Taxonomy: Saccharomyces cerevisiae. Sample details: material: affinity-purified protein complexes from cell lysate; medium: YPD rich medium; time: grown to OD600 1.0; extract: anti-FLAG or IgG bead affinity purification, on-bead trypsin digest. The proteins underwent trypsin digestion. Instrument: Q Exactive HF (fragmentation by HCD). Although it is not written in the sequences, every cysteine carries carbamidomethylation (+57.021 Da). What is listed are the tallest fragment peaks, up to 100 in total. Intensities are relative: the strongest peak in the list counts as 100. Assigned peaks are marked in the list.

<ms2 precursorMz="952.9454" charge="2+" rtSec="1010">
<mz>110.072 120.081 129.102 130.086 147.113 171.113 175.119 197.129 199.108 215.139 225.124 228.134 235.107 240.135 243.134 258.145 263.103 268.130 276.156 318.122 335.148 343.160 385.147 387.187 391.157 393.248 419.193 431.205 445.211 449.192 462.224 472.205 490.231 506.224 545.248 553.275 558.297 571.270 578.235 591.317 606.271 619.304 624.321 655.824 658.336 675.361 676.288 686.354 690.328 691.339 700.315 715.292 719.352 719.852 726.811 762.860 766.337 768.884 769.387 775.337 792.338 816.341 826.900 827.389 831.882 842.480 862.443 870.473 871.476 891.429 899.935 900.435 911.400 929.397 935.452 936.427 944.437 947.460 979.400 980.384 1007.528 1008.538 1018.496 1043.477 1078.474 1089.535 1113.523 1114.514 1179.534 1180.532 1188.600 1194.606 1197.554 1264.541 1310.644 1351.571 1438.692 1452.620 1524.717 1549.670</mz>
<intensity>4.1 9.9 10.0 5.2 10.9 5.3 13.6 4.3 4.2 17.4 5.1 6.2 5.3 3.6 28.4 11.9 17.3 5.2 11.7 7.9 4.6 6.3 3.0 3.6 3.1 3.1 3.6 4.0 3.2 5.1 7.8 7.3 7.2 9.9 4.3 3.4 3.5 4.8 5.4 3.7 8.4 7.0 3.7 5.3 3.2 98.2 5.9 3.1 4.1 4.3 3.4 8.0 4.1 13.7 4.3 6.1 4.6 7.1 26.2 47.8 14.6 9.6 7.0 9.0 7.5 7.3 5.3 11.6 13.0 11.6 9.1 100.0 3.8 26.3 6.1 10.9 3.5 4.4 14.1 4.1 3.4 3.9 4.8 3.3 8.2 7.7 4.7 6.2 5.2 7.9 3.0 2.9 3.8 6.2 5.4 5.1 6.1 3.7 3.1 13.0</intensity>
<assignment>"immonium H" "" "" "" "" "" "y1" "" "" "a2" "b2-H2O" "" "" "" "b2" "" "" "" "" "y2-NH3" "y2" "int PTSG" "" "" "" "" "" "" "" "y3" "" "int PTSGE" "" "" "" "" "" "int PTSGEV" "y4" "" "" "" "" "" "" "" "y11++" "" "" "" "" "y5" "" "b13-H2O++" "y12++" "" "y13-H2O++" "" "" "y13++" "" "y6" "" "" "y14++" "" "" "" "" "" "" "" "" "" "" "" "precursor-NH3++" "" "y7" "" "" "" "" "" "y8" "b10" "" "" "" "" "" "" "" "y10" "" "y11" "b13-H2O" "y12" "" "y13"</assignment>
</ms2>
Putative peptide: ELLPTSGEVYTHENCR, 0.99
Modifications: only the fixed ones | Theoretical neutral mass: 1903.8734 Da | Bond coverage: 13 of 15 | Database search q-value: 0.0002 | Specificity: one end was not made by the enzyme | Order not fixed by the main ion series: E1-L2, G7-E8